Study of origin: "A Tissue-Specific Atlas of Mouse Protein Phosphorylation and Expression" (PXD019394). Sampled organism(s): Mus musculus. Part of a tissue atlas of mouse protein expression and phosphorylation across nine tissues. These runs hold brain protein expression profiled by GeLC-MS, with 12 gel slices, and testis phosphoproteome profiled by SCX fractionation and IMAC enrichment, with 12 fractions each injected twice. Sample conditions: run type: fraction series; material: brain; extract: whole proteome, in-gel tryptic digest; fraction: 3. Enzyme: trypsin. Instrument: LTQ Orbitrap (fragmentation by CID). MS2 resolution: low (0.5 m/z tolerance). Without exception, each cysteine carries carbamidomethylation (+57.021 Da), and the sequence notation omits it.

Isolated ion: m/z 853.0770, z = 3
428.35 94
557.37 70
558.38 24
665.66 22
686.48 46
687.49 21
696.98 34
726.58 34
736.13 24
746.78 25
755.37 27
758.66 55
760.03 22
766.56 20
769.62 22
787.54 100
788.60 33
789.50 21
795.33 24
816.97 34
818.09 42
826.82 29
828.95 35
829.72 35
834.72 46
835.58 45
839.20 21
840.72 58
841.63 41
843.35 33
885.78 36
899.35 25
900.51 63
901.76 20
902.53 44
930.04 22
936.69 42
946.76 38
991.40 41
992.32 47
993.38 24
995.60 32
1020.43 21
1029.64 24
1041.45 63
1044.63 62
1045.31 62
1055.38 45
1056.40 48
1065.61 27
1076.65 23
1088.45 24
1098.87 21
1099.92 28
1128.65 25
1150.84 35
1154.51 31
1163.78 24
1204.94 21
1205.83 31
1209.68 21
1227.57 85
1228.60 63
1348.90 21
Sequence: ELPDPFNDLSVGGWEITEEPVGR as its M+1 isotope (very low, 20%); or ELPDPFN[Deamidated]DLSVGGWEITEEPVGR (very low, 5%)
Deamidation and a 13C precursor both add about 1 Da.
Precursor neutral mass: 2556.209 Da (M+1 peak)
Assignments, assuming the first:
| m/z | ion |
|---|---|
| 428.35 | y4 |
| 557.37 | y5 |
| 558.38 | y5 13C |
| 665.66 | y12^2 |
| 686.48 | y6 |
| 687.49 | y6 13C |
| 755.37 | b14-H2O^2 |
| 758.66 | y14^2 |
| 787.54 | y7 |
| 788.60 | y7 13C |
| 795.33 | b7-H2O |
| 828.95 | b15^2 |
| 885.78 | b16^2 |
| 900.51 | y8 |
| 1029.64 | y9 |
| 1041.45 | b9 |
| 1128.65 | b10 |
| 1209.68 | b11-H2O |
| 1227.57 | b11 |
| 1228.60 | b11 13C |